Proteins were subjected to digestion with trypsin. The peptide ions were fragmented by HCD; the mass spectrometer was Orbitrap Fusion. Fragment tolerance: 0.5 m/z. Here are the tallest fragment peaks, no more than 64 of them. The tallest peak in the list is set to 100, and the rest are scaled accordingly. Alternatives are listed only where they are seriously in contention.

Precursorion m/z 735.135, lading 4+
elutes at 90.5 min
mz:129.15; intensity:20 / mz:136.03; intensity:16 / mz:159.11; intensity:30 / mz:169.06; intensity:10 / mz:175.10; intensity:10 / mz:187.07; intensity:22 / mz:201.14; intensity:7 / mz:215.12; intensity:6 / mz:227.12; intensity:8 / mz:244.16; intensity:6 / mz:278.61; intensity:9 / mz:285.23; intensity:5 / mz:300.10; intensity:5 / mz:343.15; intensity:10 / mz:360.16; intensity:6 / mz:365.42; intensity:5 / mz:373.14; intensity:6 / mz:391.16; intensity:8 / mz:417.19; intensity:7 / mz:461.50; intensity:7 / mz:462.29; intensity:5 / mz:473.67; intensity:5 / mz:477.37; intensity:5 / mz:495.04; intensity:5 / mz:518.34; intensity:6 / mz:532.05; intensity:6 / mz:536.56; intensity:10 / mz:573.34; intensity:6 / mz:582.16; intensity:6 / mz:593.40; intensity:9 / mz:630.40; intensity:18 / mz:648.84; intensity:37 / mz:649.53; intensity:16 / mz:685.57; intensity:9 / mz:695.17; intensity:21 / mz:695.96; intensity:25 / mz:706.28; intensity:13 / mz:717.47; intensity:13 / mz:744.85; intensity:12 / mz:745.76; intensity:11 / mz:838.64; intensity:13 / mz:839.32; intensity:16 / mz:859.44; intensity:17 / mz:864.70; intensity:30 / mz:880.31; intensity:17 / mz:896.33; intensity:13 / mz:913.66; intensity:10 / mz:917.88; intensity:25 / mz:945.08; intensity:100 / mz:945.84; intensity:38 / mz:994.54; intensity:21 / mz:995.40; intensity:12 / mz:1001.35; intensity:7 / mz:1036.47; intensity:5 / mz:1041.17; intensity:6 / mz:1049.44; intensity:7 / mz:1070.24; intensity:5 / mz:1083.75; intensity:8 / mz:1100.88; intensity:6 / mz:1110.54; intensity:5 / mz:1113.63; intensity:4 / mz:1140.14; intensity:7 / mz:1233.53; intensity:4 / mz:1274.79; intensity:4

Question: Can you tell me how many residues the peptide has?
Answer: The peptide is 27 residues long.

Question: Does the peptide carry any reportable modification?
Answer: Nope.

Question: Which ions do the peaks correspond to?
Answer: 175.10 [y1]; 593.40 [y11 2+]; 695.17 [y13 2+]; 744.85 [y14 2+]; 839.32 [y16 2+]; 896.33 [y17 2+]; 945.08 [y18 2+]; 630.40 [y18 3+]; 994.54 [y19 2+]; 706.28 [y20 3+]; 1140.14 [y21 2+]; 880.31 [y24 3+]; 917.88 [y25 3+]; 187.07 [b2]; 300.10 [b3]; 244.16 [y2-H2O]; 169.06 [b2-H2O]; 159.11 [a2]; 136.03 [Y immonium]

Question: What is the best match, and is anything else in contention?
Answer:
* SVLTEEYKVPDGMVGFIIGRGGEQISR	0.99

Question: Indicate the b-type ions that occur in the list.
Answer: b2 and b3.